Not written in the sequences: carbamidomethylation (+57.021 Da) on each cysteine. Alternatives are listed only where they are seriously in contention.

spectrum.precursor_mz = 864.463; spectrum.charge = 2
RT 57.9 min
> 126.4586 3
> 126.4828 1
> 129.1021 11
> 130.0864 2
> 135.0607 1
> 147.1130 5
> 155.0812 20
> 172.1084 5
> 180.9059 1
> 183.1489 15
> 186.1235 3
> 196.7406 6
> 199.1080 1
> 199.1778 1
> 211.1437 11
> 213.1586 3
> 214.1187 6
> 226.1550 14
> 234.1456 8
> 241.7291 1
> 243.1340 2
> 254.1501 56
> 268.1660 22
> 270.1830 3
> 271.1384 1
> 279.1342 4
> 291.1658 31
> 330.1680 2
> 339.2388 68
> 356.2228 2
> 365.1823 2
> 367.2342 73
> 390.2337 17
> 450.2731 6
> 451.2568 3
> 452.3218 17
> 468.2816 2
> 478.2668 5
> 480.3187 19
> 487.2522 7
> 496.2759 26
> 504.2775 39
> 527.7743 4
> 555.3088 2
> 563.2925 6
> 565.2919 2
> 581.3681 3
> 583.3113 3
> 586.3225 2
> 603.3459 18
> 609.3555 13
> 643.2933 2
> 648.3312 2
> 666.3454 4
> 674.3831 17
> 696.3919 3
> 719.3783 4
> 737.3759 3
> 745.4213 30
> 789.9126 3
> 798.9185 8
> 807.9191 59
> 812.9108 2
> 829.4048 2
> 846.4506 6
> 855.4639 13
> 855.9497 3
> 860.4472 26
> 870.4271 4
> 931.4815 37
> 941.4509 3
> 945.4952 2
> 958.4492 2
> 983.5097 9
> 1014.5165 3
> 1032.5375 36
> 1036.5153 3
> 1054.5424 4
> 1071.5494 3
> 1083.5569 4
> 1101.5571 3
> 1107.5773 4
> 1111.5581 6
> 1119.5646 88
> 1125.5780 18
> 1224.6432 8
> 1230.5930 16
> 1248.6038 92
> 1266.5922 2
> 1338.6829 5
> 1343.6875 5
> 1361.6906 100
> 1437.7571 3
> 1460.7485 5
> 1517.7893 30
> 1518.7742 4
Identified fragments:
129.1021: y(1)-18
130.0864: y(1)-17
147.1130: y(1)
155.0812: PG internal
183.1489: a(2)
186.1235: VN-28 internal
211.1437: b(2)
213.1586: VL internal
214.1187: VN internal
234.1456: y(2)
243.1340: LE internal
254.1501: PGV internal
268.1660: b(3)
270.1830: GVL internal
271.1384: NVG internal
291.1658: y(3)
330.1680: LES internal
339.2388: a(4)
367.2342: b(4)
390.2337: y(4)
452.3218: a(5)
480.3187: b(5)
487.2522: y(5)-17
496.2759: PGVLE internal
504.2775: y(5)
581.3681: a(6)
583.3113: PGVLES internal
586.3225: y(6)-17
603.3459: y(6)
609.3555: b(6)
674.3831: y(7)
696.3919: b(7)
745.4213: y(8)
798.9185: y(17)-18^2
807.9191: y(17)^2
855.4639: parent-18^2
855.9497: parent-17^2
860.4472: y(9)
931.4815: y(10)
983.5097: b(10)
1014.5165: y(11)-18
1032.5375: y(11)
1054.5424: b(11)
1101.5571: y(12)-18
1107.5773: b(12)-18
1119.5646: y(12)
1125.5780: b(12)
1224.6432: b(13)
1230.5930: y(13)-18
1248.6038: y(13)
1338.6829: b(14)
1343.6875: y(14)-18
1361.6906: y(14)
1437.7571: b(15)
1460.7485: y(15)
1517.7893: y(16)
Shortlist: {"LPGVLESTADAAVNVGSK": "99%"}
Modifications: none
Molecular formula: C74H126N20O27
Monoisotopic mass: 1726.9101 Da
Bond coverage: 17 of 17
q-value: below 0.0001
Species: Sordaria macrospora
Neutral mass: 1726.911 Da

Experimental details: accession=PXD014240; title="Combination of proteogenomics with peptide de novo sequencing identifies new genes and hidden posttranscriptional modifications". Organism: Sordaria macrospora. The sample: strain: R19027 (wild type); genotype: wild type; genome: PRJNA391581; material: mycelium; time: 7 days; medium: BMM liquid medium; method: trypsin digestion, pH 8. Proteins were digested with trypsin.